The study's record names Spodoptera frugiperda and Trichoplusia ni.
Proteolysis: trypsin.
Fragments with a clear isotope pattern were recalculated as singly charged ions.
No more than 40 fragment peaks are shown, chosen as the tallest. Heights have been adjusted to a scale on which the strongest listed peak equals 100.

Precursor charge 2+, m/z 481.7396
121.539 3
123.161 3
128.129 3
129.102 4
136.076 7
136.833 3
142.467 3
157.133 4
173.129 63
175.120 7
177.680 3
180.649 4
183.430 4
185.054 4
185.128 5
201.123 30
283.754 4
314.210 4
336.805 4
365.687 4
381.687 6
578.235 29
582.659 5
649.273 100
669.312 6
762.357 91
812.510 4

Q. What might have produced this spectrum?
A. {"SLLAC[Carbamidomethyl]NER": "strong"}

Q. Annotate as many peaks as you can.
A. {"int. LA-CO": 157.13, "a2": 173.13, "y1": 175.12, "int. LA": 185.13, "b2": 201.12, "b3": 314.21, "y6++": 381.69, "y4": 578.24, "y5": 649.27, "y6": 762.36}

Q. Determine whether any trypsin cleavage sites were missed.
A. No missed cleavages.

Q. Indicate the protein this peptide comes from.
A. Beta-1,4-glucuronyltransferase 1 (LOC113492555, A0A7E5VC41, Trichoplusia ni), residues 146 to 153.

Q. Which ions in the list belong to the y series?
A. y1, y4, y5 and y6.